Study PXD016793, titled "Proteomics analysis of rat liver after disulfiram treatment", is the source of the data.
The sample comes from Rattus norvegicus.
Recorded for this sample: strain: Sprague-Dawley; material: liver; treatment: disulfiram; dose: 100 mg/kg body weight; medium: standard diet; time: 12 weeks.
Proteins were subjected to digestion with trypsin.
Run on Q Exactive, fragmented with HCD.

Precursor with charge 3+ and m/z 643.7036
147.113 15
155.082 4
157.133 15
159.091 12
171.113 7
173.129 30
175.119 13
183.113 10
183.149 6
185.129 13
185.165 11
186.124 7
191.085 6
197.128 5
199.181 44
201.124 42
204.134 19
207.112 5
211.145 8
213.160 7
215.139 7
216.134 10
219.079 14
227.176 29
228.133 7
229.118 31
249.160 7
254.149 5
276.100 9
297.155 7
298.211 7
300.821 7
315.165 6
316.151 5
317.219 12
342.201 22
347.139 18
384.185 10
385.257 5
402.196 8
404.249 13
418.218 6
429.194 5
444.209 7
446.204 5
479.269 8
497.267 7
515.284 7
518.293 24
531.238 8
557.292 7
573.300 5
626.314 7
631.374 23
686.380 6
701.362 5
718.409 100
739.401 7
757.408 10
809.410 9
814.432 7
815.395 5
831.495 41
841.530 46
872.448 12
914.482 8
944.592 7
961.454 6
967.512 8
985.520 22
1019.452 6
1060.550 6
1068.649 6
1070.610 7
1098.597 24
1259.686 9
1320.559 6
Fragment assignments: 147.11 (y1 +K); 204.13 (y2 +G); 317.22 (y3 +L); 404.25 (y4 +S); 518.29 (y5 +N); 631.37 (y6 +I); 718.41 (y7 +S); 831.50 (y8 +I); 1259.69 (y12); 229.12 (b2 +ID); 342.20 (b3 +L); 914.48 (b8); 985.52 (b9 +A); 1098.60 (b10 +L); 186.12 (y2-18); 967.51 (b9-18); 201.12 (a2); 1070.61 (a10); 157.13 (int. AL-28); 171.11 (int. LG); 185.13 (int. AL); 199.18 (int. LL-28); 216.13 (int. SK); 227.18 (int. LL); 228.13 (int. IN); 297.16 (int. SIN-18); 298.21 (int. ALI); 315.17 (int. SIN); 402.20 (int. SINS); 429.19 (int. DEAL); 444.21 (int. KDEA)
Sequence: IDLLSKDEALISINSLGK 99%
Modifications: none
Calculated monoisotopic mass: 1928.0830 Da
Mass error: +3.1 ppm
Backbone bonds with an ion: 13 of 17
Protein: Glucosidase, alpha; neutral C (Ganc, D4A7G5)
Location: 140-157
Precursor neutral mass: 1928.089 Da